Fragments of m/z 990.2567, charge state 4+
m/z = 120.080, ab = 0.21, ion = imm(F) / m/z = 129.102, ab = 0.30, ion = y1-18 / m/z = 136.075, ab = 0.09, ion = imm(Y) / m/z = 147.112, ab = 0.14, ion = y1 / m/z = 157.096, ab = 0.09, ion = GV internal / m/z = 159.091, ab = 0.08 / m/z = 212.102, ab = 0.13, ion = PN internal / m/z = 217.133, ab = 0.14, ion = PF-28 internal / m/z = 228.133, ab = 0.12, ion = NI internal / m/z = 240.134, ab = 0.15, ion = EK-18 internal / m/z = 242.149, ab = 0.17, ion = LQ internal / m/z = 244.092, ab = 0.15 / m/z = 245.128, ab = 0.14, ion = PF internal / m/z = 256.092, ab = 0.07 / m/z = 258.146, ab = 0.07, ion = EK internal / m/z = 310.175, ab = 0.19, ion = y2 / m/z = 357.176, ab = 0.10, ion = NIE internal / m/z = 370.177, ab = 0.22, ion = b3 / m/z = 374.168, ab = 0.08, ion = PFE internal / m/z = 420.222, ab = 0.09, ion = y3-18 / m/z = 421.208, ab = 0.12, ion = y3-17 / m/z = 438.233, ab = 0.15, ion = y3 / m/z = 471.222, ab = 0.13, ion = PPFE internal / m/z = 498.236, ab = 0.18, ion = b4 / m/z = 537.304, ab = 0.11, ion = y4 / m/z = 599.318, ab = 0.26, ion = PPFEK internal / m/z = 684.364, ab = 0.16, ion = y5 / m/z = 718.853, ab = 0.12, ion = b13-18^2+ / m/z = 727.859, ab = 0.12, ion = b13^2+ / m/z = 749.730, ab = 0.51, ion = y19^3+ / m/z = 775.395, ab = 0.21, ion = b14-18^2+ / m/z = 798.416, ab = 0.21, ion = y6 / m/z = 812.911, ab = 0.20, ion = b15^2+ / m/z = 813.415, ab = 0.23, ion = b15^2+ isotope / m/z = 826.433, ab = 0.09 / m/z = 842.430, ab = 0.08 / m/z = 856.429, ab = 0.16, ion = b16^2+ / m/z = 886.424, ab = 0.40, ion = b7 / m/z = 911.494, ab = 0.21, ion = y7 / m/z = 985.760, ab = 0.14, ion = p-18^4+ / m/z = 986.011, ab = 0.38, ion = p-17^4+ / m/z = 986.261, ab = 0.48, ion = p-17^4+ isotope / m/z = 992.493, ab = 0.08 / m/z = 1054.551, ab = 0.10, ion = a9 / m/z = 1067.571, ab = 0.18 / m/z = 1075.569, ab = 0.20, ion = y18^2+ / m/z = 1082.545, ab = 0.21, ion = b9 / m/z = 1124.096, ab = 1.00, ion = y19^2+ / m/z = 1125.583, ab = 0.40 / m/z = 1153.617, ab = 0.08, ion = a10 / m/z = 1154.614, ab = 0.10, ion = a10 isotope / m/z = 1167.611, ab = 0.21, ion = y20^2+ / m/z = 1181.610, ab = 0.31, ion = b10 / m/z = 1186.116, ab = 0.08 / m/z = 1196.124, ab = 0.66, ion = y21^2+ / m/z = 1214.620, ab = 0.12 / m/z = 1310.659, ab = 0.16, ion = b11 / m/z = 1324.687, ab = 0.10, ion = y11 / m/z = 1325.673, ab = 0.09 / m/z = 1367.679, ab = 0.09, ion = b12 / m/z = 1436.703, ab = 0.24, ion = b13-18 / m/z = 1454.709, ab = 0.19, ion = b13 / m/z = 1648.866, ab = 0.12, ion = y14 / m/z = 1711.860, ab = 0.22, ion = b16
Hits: {"C(pyrocam)ILQMTRPVVEGSLGSPPFEKPNIEQGVLNFVQYK": "70%"}
Precursor neutral mass: 3956.998 Da

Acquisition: This sample is of Homo sapiens origin. Proteins were subjected to digestion with trypsin. MS instrument: Q Exactive | fragmentation: HCD.